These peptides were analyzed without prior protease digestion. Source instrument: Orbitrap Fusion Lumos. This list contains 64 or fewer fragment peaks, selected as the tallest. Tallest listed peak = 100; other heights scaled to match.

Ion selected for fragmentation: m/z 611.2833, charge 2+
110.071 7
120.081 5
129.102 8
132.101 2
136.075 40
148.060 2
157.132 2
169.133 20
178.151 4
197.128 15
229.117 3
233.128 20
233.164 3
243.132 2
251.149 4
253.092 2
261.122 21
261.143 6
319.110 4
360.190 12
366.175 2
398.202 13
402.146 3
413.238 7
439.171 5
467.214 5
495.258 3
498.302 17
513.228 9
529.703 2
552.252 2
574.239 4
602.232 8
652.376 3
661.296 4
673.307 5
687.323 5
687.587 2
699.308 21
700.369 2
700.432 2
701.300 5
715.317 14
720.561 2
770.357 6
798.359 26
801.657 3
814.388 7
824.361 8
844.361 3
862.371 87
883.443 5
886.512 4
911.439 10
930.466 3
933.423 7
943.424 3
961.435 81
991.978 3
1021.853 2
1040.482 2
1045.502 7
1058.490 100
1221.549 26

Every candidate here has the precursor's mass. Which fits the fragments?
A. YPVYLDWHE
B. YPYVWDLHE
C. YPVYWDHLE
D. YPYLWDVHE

Select C (YPVYWDHLE). Matches among the b and y ions: 7 for A, 8 for B, 10 for C and 4 for D.

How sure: 99%
Fragment matches:
mz,ion
1058.490,y8
862.371,y6
136.075,imm(Y)
1221.549,precursor
798.359,int(PVYWDH)
699.308,y5
261.122,b2
233.128,a2
169.133,int(PV-28)
197.128,int(PV)
398.202,y3
360.190,b3
513.228,y4
824.361,b6
602.232,int(YWDH)
110.071,imm(H)
261.143,y2
439.171,int(WDH)
251.149,int(HL)
661.296,int(PVYWD)
844.361,y6-18
148.060,y1
253.092,int(DH)
552.252,int(WDHL)
243.132,y2-18
1040.482,y8-18
366.175,int(DHL)